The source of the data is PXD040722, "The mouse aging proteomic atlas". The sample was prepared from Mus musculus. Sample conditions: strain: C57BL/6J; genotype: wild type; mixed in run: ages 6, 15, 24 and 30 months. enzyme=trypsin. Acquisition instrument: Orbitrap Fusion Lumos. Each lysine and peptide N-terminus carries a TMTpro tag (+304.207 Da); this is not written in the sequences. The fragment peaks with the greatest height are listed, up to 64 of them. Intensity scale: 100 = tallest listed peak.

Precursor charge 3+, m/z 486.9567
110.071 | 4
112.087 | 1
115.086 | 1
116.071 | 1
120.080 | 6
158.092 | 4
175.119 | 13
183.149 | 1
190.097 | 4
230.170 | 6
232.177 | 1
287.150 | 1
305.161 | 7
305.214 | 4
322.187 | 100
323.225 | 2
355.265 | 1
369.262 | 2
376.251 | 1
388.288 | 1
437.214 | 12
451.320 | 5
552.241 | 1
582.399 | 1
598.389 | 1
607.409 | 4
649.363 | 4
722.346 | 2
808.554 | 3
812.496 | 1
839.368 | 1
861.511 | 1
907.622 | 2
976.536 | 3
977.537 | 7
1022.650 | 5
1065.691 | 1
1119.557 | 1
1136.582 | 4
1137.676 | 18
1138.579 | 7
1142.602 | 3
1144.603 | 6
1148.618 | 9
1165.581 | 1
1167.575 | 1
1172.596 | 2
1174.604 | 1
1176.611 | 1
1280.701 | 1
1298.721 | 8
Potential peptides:
* KAVDDFR (99%)
Mods: only the fixed ones; Error: -0.3 ppm; Cleavages seen: 6 of 6; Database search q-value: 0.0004; From protein: V-type proton ATPase subunit C 1 (Atp6v1c1, Q9Z1G3); Taxon: Mus musculus; Neutral mass: 1457.848 Da; Stretches of unproven order: none
Peak identities: 175.119 [y1]; 322.187 [y2]; 437.214 [y3]; 552.241 [y4]; 722.346 [y6]; 369.262 [b1(2+)]; 808.554 [b2]; 907.622 [b3]; 1022.650 [b4]; 1137.676 [b5]; 158.092 [y1-NH3]; 305.161 [y2-NH3]; 112.087 [Imm-R-NH3]; 120.080 [Imm-F]; 305.214 [intact tag]